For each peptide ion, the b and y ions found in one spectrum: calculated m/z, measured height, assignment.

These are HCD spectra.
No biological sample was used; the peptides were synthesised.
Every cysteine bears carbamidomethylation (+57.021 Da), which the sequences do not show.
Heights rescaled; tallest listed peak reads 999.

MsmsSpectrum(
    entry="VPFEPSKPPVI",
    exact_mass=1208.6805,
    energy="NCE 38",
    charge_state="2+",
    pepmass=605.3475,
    peak_list={132.102: (39, "y1+"), 197.128: (140, "b2+"), 231.170: (14, "y2+"), 328.223: (99, "y3+"), 344.197: (33, "b3+"), 369.231: (47, "y7++"), 425.276: (999, "y4+"), 473.239: (56, "b4+"), 553.371: (63, "y5+"), 555.813: (20, "y10++"), 640.403: (37, "y6+"), 737.456: (234, "y7+"), 866.498: (28, "y8+"), 1013.567: (32, "y9+")}
)

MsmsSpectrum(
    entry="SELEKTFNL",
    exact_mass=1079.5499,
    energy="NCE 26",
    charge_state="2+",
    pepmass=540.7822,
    peak_list={132.102: (176, "y1+"), 217.082: (999, "b2+"), 246.145: (128, "y2+"), 330.166: (153, "b3+"), 393.213: (90, "y3+"), 432.745: (157, "y7++"), 459.209: (67, "b4+"), 475.235: (55, "b8++"), 494.261: (27, "y4+"), 497.266: (6, "y8++"), 587.304: (29, "b5+"), 622.356: (229, "y5+"), 688.351: (57, "b6+"), 751.398: (480, "y6+"), 835.420: (113, "b7+"), 864.483: (999, "y7+"), 949.463: (192, "b8+"), 993.525: (11, "y8+")}
)

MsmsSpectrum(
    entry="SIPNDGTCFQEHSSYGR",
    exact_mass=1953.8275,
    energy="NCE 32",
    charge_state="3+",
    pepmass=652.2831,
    peak_list={175.119: (572, "y1+"), 201.123: (384, "b2+"), 569.268: (603, "y5+"), 635.767: (477, "y10++"), 686.291: (402, "y11++"), 706.327: (509, "y6+"), 714.802: (563, "y12++"), 772.315: (854, "y13++"), 829.337: (999, "y14++"), 835.369: (691, "y7+"), 877.863: (933, "y15++"), 963.428: (482, "y8+"), 1110.496: (507, "y9+")}
)

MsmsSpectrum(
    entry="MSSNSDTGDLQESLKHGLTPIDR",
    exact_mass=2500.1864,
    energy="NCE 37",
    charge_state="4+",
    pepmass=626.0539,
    peak_list={175.119: (632, "y1+"), 202.119: (22, "y3++"), 219.080: (339, "b2+"), 250.645: (136, "y4++"), 290.146: (72, "y2+"), 301.169: (30, "y5++"), 306.112: (25, "b3+"), 403.230: (60, "y3+"), 420.155: (27, "b4+"), 454.751: (405, "y8++"), 500.283: (860, "y4+"), 507.187: (62, "b5+"), 518.799: (126, "y9++"), 575.341: (37, "y10++"), 601.330: (412, "y5+"), 618.857: (230, "y11++"), 622.214: (70, "b6+"), 627.334: (46, "y17+++"), 683.378: (348, "y12++"), 714.414: (178, "y6+"), 747.407: (208, "y13++"), 771.436: (999, "y7+"), 803.949: (220, "y14++"), 861.463: (214, "y15++"), 889.973: (359, "y16++"), 895.310: (118, "b9+"), 908.495: (886, "y8+"), 940.497: (209, "y17++"), 998.011: (105, "y18++"), 1036.590: (196, "y9+"), 1041.527: (125, "y19++"), 1149.674: (46, "y10+"), 1236.706: (116, "y11+"), 1365.749: (80, "y12+")}
)

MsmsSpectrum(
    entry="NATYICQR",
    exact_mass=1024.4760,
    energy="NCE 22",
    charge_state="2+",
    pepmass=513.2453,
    peak_list={175.119: (27, "y1+"), 186.087: (511, "b2+"), 287.135: (164, "b3+"), 288.650: (7, "y4++"), 303.178: (40, "y2+"), 370.181: (80, "y5++"), 420.705: (192, "y6++"), 450.198: (44, "b4+"), 456.224: (64, "y7++"), 463.208: (314, "y3+"), 563.282: (36, "b5+"), 576.292: (488, "y4+"), 739.356: (791, "y5+"), 840.403: (999, "y6+"), 851.372: (5, "b7+"), 911.440: (26, "y7+")}
)

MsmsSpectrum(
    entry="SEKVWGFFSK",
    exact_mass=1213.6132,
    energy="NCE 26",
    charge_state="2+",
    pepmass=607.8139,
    peak_list={147.113: (71, "y1+"), 217.082: (121, "b2+"), 234.145: (147, "y2+"), 345.177: (176, "b3+"), 381.213: (116, "y3+"), 444.245: (537, "b4+"), 499.777: (698, "y8++"), 528.282: (51, "y4+"), 564.298: (63, "y9++"), 585.303: (346, "y5+"), 630.325: (117, "b5+"), 687.346: (10, "b6+"), 771.382: (999, "y6+"), 834.414: (47, "b7+"), 870.451: (639, "y7+"), 981.483: (61, "b8+"), 998.546: (242, "y8+"), 1068.515: (40, "b9+")}
)

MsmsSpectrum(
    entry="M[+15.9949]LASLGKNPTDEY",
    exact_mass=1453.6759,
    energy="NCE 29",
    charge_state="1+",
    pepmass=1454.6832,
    peak_list={182.081: (6, "y1+"), 261.127: (167, "b2+"), 332.164: (190, "b3+"), 419.196: (166, "b4+"), 426.151: (12, "y3+"), 527.198: (7, "y4+"), 532.280: (112, "b5+"), 589.301: (120, "b6+"), 624.251: (386, "y5+"), 717.396: (292, "b7+"), 738.294: (180, "y6+"), 831.439: (999, "b8+"), 866.389: (199, "y7+"), 923.411: (535, "y8+"), 928.492: (31, "b9+"), 1029.540: (70, "b10+"), 1036.495: (173, "y9+"), 1123.527: (217, "y10+"), 1144.567: (240, "b11+"), 1194.564: (145, "y11+"), 1273.609: (147, "b12+"), 1307.648: (33, "y12+")}
)

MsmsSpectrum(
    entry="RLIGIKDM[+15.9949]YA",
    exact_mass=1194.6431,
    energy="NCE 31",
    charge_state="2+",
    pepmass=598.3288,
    peak_list={253.118: (348, "y2+"), 270.192: (103, "b2+"), 341.242: (8, "b6++"), 383.277: (290, "b3+"), 398.756: (395, "b7++"), 400.154: (131, "y3+"), 407.194: (7, "y7++"), 472.273: (461, "b8++"), 515.181: (50, "y4+"), 553.382: (999, "b5+"), 553.805: (241, "b9++"), 643.276: (176, "y5+"), 681.477: (604, "b6+"), 756.360: (10, "y6+"), 796.504: (544, "b7+"), 813.381: (60, "y7+"), 926.465: (34, "y8+"), 943.539: (95, "b8+"), 1039.549: (14, "y9+")}
)

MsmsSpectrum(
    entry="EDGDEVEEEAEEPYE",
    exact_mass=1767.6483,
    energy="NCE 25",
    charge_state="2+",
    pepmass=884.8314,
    peak_list={148.060: (68, "y1+"), 311.124: (176, "y2+"), 408.177: (999, "y3+"), 417.125: (21, "b4+"), 537.219: (85, "y4+"), 546.168: (53, "b5+"), 645.236: (77, "b6+"), 737.299: (35, "y6+"), 774.279: (97, "b7+"), 903.321: (93, "b8+"), 995.384: (22, "y8+"), 1032.364: (91, "b9+"), 1103.401: (109, "b10+"), 1232.444: (112, "b11+"), 1361.486: (160, "b12+")}
)

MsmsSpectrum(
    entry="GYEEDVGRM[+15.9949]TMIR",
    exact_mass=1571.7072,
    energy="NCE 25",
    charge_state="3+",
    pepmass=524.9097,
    peak_list={175.119: (45, "y1+"), 221.092: (171, "b2+"), 288.203: (8, "y2+"), 350.135: (19, "b3+"), 440.728: (88, "y7++"), 490.262: (98, "y8++"), 547.776: (151, "y9++"), 612.297: (372, "y10++"), 667.327: (8, "y5+"), 676.818: (999, "y11++")}
)

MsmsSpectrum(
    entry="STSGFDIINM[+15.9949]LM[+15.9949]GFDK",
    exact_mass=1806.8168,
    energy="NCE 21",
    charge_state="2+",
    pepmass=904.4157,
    peak_list={147.113: (97, "y1+"), 189.087: (22, "b2+"), 262.140: (283, "y2+"), 333.140: (47, "b4+"), 409.208: (50, "y3+"), 466.230: (384, "y4+"), 480.209: (137, "b5+"), 595.236: (260, "b6+"), 613.265: (175, "y5+"), 708.320: (341, "b7+"), 726.349: (144, "y6+"), 738.349: (70, "y12++"), 766.860: (113, "y13++"), 810.376: (420, "y14++"), 821.404: (272, "b8+"), 860.900: (21, "y15++"), 873.384: (181, "y7+"), 935.447: (79, "b9+"), 987.427: (999, "y8+"), 1082.482: (75, "b10+"), 1100.511: (774, "y9+"), 1195.566: (61, "b11+"), 1213.596: (205, "y10+"), 1328.622: (298, "y11+"), 1342.602: (102, "b12+"), 1475.691: (39, "y12+"), 1532.712: (15, "y13+"), 1546.692: (54, "b14+"), 1661.719: (21, "b15+")}
)